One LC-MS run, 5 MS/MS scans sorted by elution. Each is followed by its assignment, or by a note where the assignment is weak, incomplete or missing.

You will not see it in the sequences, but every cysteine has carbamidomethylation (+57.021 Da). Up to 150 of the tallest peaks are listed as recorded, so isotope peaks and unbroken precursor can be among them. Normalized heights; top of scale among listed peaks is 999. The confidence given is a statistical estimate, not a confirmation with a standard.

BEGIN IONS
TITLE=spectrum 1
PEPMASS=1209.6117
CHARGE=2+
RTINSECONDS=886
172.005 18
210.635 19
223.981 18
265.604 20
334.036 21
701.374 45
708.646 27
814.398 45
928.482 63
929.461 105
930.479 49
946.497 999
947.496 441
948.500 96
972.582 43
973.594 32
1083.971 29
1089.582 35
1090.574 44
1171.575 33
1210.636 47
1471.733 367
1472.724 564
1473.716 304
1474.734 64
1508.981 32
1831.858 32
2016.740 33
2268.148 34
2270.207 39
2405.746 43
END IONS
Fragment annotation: none made
Match: unassigned

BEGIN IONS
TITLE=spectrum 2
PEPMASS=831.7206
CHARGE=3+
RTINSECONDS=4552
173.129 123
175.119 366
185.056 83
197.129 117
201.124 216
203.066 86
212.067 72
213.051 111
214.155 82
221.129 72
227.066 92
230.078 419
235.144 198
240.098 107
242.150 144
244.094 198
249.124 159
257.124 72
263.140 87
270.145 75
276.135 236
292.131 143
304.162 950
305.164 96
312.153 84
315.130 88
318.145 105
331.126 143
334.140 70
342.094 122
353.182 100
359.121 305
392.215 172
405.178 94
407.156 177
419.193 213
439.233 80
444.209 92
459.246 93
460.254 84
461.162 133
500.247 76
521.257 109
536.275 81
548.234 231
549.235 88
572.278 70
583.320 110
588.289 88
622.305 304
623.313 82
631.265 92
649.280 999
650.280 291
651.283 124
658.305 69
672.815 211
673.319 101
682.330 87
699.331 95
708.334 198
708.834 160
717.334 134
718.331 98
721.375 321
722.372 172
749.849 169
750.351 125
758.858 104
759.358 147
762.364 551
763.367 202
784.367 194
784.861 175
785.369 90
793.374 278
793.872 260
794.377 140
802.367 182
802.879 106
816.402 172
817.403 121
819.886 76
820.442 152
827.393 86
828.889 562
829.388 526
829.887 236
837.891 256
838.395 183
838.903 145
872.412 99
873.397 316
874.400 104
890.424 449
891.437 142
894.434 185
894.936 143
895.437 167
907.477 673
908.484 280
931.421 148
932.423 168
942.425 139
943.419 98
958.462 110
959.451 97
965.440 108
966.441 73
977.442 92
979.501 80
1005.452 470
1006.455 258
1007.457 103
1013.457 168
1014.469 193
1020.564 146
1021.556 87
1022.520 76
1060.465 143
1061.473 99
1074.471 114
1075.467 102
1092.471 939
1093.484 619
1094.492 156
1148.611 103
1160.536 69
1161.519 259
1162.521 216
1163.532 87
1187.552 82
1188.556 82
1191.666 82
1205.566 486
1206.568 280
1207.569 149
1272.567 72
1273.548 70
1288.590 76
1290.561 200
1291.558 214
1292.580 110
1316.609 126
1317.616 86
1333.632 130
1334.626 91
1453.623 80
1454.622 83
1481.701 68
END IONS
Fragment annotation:
173.129,a2+
175.119,y1+
201.124,b2+
270.145,b3-H2O+
304.162,y2+
305.164,y2+ M+1
315.130,internal QDA
331.126,internal SDQ
334.140,internal DAF
407.156,internal YQD
419.193,y3+
444.209,internal QLSD
460.254,internal AFQL
536.275,b5+
548.234,y4+
549.235,y4+ M+1
631.265,y5-H2O+
649.280,y5+
650.280,y5+ M+1
651.283,y5+ M+2
658.305,y11-H2O++
699.331,b6+
762.364,y6+
763.367,y6+ M+1
827.393,b7+
872.412,y7-H2O+
873.397,y7-NH3+
874.400,y7-NH3+ M+1
890.424,y7+
942.425,b8+
1005.452,y8+
1006.455,y8+ M+1
1007.457,y8+ M+2
1013.457,b9+
1014.469,b9+ M+1
1074.471,y9-H2O+
1075.467,y9-H2O+ M+1
1092.471,y9+
1160.536,b10+
1187.552,y10-H2O+
1188.556,y10-H2O+ M+1
1205.566,y10+
1206.568,y10+ M+1
1207.569,y10+ M+2
1288.590,b11+
1316.609,y11-NH3+
1317.616,y11-NH3+ M+1
1333.632,y11+
1334.626,y11+ M+1
Match: LSSTFYQDAFQLSDQLTEDER
Assignment confidence: 99%
Calculated mass: 2492.1343 Da
Intensity explained: 40%
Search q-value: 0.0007
Order not shown by the fragments: L1-S2, S3-F5

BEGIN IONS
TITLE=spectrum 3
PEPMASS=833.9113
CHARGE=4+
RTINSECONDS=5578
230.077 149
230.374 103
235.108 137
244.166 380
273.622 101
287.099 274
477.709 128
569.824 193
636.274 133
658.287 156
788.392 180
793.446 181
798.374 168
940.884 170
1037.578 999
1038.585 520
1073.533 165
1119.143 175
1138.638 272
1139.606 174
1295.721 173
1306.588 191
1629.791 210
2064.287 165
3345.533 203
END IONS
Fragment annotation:
230.077,b2+
244.166,y2+
287.099,b3+
658.287,b7-NH3+
788.392,b8+
1629.791,y14+
Match: DNGIFGAIPTGAASMVTVPAGVDCTYFFDIPK as its M+1 isotope
Assignment confidence: 60%
Other contenders: other, 40%

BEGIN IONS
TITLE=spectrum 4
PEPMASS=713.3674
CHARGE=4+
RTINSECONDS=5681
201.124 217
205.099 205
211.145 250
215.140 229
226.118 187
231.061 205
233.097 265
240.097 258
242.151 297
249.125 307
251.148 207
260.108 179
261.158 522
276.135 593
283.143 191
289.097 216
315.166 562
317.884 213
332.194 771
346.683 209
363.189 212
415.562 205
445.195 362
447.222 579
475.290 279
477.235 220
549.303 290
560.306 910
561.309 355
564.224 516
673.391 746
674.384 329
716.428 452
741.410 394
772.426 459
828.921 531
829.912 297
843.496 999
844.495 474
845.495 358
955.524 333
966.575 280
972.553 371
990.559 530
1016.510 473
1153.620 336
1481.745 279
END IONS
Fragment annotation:
205.099,internal FG
211.145,internal PL
242.151,internal LQ
276.135,b2+
289.097,internal QC
315.166,y3-NH3+
332.194,y3+
447.222,y4+
549.303,internal PGPSPL
560.306,y5+
561.309,y5+ M+1
564.224,b4+
673.391,y6+
843.496,y8+
844.495,y8+ M+1
845.495,y8+ M+2
972.553,y9-H2O+
990.559,y9+
1153.620,y10+
Match: FQQCPSTGPGPSPLLQYFGILLDQGK as its M+2 isotope
Assignment confidence: 90%
Calculated mass: 2847.4266 Da
Intensity explained: 53%
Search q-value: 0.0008
Order not shown by the fragments: F1-Q2, Q3-C4, P5-Q16, G19-I20, Q24-K26

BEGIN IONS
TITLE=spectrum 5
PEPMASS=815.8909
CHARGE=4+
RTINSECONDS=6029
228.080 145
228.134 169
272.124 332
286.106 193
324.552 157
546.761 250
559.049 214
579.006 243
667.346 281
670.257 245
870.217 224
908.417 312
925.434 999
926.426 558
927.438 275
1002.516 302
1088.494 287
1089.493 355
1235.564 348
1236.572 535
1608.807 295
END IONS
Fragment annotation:
228.134,internal LN
272.124,b3+
667.346,y5+
908.417,y8-NH3+
925.434,y8+
1088.494,y9+
1089.493,y9+ M+1
1235.564,y10+
1236.572,y10+ M+1
Match: DGVASLNEGTLESLTNFFQFYGSNSELYR as its M+2 isotope
Assignment confidence: 55%
Other contenders: other, 45%

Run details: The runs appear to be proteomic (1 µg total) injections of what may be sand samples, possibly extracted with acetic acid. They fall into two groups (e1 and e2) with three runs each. Proteins were proteolysed with trypsin. MS/MS fragmentation: HCD.